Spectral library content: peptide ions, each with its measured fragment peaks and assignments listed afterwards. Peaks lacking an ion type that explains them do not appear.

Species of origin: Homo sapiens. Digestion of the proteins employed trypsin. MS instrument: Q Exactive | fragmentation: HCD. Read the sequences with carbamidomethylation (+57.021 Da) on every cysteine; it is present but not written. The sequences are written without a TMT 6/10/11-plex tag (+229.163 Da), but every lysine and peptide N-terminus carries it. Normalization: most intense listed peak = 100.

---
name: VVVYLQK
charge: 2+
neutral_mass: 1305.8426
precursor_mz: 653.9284
ms2:
  136.076: 13  # imm. Y
  171.150: 1  # int. VV-CO
  199.144: 4  # int. VV
  230.170: 100  # cleaved tag
  263.139: 2  # int. VY
  301.244: 29  # a1
  329.239: 51  # b1
  362.208: 3  # int. VVY
  376.276: 30  # y1
  400.312: 5  # a2
  428.307: 44  # b2
  486.324: 1  # y2-H2O
  487.308: 5  # y2-NH3
  499.380: 4  # a3
  504.335: 19  # y2
  527.376: 38  # b3
  617.419: 21  # y3
  662.444: 4  # a4
  690.440: 24  # b4
  780.483: 23  # y4
  803.524: 11  # b5
  879.551: 15  # y5
  931.587: 5  # b6
  978.621: 18  # y6
Chance of being right: 0.99

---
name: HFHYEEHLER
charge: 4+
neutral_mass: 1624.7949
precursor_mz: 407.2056
ms2:
  120.081: 42  # imm. F
  136.076: 51  # imm. Y
  158.093: 13  # y1-NH3
  175.119: 56  # y1
  184.118: 8  # b1++
  230.170: 100  # cleaved tag
  249.098: 8  # int. EH-H2O
  257.140: 8  # int. FH-CO
  265.118: 13  # int. YE-CO
  267.109: 6  # int. EH
  273.134: 11  # int. HY-CO
  277.655: 10  # y4++
  285.135: 8  # int. FH
  287.135: 6  # y2-NH3
  293.114: 8  # int. YE
  301.129: 7  # int. HY
  304.161: 35  # y2
  326.182: 27  # b3++
  339.234: 28  # a1
  367.229: 64  # b1
  397.693: 6  # y6-H2O++
  400.219: 7  # y3-NH3
  417.246: 46  # y3
  486.302: 17  # a2
  514.298: 35  # b2
  554.307: 18  # y4
  651.357: 17  # b3
  683.350: 13  # y5
  812.386: 12  # y6
  975.448: 12  # y7
Chance of being right: 0.99